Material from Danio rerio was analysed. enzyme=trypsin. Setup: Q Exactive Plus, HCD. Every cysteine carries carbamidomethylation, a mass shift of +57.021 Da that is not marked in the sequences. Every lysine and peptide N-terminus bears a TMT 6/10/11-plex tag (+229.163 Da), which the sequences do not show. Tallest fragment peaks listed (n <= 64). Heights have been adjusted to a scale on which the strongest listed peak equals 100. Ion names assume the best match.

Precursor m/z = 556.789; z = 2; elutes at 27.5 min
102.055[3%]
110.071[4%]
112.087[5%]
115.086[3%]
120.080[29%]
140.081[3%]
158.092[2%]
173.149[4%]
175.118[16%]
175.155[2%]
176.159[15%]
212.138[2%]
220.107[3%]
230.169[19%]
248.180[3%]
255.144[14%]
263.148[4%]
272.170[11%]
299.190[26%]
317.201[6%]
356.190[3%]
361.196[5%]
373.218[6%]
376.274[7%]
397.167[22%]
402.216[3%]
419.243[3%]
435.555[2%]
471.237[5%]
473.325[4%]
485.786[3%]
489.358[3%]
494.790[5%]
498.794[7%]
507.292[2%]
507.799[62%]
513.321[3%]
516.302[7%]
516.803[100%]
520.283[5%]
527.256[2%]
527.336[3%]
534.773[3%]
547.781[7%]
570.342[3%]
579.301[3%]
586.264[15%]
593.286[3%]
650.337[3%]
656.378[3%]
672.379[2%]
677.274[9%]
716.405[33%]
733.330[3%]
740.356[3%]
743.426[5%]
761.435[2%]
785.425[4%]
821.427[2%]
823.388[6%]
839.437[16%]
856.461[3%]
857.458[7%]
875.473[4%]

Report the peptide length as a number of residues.
Number of residues: 7.

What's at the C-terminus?
That is arginine (R).

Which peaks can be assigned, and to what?
112.087 is imm. R-NH3; 120.080 is imm. F; 158.092 is y1-NH3; 175.118 is y1; 230.169 is whole tag; 255.144 is y2-NH3; 272.170 is y2; 356.190 is y3-NH3; 373.218 is y3; 397.167 is b1; 507.799 is p-H3PO4++; 520.283 is y4; 547.781 is p-H2O++; 593.286 is b3; 716.405 is y6; 740.356 is b4; 743.426 is b5-H3PO4; 823.388 is b5-H2O

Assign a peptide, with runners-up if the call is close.
S[+79.9663]PVFTPR (99%)

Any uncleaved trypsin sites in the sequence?
Missed sites: 0.

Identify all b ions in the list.
b1, b3 and b4.

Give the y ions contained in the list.
y1, y2, y3, y4 and y6.

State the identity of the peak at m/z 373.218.
m/z 373.218 is labelled y3, which refers to the last 3 residues (TPR), charge 1+.